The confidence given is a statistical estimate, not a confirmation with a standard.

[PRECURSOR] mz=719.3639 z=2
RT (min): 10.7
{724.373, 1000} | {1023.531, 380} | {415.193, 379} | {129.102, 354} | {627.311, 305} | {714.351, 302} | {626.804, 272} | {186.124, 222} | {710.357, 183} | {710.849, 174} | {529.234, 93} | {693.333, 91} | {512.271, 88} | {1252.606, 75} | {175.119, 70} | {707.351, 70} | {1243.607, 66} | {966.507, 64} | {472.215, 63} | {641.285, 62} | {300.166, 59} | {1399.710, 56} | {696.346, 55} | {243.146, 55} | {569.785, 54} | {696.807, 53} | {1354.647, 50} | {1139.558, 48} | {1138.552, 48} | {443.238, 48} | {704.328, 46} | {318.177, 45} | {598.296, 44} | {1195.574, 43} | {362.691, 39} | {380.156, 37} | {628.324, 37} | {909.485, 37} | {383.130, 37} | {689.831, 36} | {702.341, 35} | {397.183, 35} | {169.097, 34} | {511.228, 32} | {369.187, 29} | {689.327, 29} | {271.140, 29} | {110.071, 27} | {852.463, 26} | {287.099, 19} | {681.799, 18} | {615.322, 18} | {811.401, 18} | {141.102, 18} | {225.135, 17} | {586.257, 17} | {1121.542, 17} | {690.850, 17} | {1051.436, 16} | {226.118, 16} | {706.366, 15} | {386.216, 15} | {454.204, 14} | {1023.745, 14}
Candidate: GKGGN[Deamidated]GGGKPPSGPNR [0.99]
Molecular formula: C58H96N22O21 | Calculated monoisotopic mass: 1436.7120 Da | Error: +0.8 ppm | Share of listed intensity explained: 79% | Protein: Cohesin subunit SA-2 (STAG2, Q8N3U4) | Organism: Homo sapiens
Assigned peaks: 169.097 b2-NH3+, 175.119 y1+, 186.124 b2+, 225.135 b3-H2O+, 226.118 b3-NH3+, 243.146 b3+, 287.099 int. GGN[Deamidated]G, 300.166 b4+, 369.187 y3-NH3+, 386.216 y3+, 397.183 b5-H2O+, 415.193 b5+, 443.238 y4+, 454.204 b6-H2O+, 472.215 b6+, 511.228 b7-H2O+, 512.271 y11++, 529.234 b7+, 569.785 y12++, 586.257 b8+, 598.296 y13++, 626.804 y14++, 627.311 y6+, 690.850 y15++, 696.346 b9-H2O+, 706.366 y7-H2O+, 707.351 y7-NH3+, 710.357 prec-H2O++, 710.849 prec-NH3++, 714.351 b9+, 724.373 y7+, 811.401 b10+, 852.463 y8+, 909.485 y9+, 966.507 y10+, 1023.531 y11+, 1121.542 y12-NH3+, 1138.552 y12+, 1139.558 y12+ isotope, 1195.574 y13+, 1252.606 y14+

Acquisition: Source species: Homo sapiens. Recorded for this sample: run type: fraction series; strain: MHCC97H; material: cells; health: hepatocellular carcinoma; method: Q Exactive, data-dependent LC-MS/MS. Note that fragmentation was by HCD.